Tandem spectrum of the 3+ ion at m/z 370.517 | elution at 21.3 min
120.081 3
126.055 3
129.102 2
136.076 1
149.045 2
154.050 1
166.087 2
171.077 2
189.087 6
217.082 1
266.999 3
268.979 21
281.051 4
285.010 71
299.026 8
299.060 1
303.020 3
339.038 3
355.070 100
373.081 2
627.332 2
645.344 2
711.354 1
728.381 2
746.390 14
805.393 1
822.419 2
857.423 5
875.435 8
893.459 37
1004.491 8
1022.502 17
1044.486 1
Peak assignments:
| m/z | ion |
|---|---|
| 166.087 | y1 +F |
| 822.419 | y6 |
| 893.459 | y7 +A |
| 1022.502 | y8 +E |
| 217.082 | b2 +SE |
| 805.393 | y6-NH3 |
| 1004.491 | y8-H2O |
| 189.087 | a2 |
| 120.081 | imm. F |
Best candidate: SEANRRETF, confident, 99%
Chemical formula: C45H72N16O17 | Calculated monoisotopic mass: 1108.5261 Da | Share of listed intensity explained: 22% | Backbone bonds with an ion: 4 of 8 | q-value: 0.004 | Species: Homo sapiens | Precursor neutral mass: 1108.529 Da | Order taken from the database: N4-T8

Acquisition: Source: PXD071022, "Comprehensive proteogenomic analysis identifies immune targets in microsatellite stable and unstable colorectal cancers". The origin of the sample is Homo sapiens. Sample details: material: primary tumor tissue (sigmoid colon); clinical group: colon adenocarcinoma; extract: HLA class I peptides (W6/32 immunoprecipitation). There was no protease digestion in this experiment. Recorded on Orbitrap Ascend.